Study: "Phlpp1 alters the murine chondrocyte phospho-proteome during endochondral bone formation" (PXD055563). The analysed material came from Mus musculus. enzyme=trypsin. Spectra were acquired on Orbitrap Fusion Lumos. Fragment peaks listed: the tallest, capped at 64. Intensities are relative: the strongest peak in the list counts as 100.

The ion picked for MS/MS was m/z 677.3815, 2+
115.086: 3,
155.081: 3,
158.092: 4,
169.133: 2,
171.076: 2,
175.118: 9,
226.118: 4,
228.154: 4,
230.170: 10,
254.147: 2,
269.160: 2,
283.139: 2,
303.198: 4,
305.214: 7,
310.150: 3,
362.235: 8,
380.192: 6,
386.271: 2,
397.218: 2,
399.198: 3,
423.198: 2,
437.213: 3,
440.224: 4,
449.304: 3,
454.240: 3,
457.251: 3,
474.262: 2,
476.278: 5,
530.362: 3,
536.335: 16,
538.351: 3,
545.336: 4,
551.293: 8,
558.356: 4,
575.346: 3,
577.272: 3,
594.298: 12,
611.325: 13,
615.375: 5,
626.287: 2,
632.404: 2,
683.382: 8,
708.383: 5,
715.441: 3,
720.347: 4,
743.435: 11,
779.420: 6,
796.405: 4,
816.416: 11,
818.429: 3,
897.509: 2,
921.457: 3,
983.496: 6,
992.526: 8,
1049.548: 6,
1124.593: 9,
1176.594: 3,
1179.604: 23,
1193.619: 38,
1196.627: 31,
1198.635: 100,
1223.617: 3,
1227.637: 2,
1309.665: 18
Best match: [TMTpro]-GPVGQPGPQGR - 99%
PTMs: a TMTpro tag on the N-terminus
Calculated monoisotopic mass: 1352.7485 Da
Intensity explained: 20%
Backbone bonds with an ion: 6 of 10
Source protein: Collagen alpha-2(IX) chain (Col9a2, Q07643)
Observed mass: 1352.748 Da
Order not shown by the fragments: P2-V3, P6-G7, P8-G10
Fragment assignments: [(611.325, "y6"), (594.298, "y6-NH3"), (743.435, "b5"), (175.118, "y1"), (992.526, "y10"), (362.235, "b1"), (305.214, "cleaved tag"), (615.375, "b4"), (558.356, "b3"), (158.092, "y1-NH3"), (440.224, "y4-NH3"), (796.405, "y8"), (715.441, "a5"), (457.251, "y4"), (530.362, "a3"), (897.509, "b7")]